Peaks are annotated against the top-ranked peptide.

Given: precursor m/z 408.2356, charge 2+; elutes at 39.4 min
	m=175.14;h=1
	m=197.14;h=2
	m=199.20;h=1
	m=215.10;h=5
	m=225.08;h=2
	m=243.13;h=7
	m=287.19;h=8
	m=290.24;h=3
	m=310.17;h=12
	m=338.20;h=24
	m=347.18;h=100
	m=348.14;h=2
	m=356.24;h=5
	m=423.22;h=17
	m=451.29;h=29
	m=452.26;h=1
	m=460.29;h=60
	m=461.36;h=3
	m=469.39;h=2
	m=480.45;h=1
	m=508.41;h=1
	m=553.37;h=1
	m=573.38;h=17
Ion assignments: none made
Top hit: no reliable match

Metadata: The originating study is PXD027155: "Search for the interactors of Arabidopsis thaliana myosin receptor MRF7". Origin (species): Arabidopsis thaliana. Experimental condition: strain: Col-0; material: whole seedlings; genotype: wild type; treatment: GFP-Trap pull-down; time: 2 weeks; medium: half-strength MS agar; extract: GFP-Trap co-immunoprecipitate, in-gel trypsin digest. The digestion used trypsin. Measured on LTQ Orbitrap Velos (CID). Expect fragment mass errors of up to 0.5 m/z.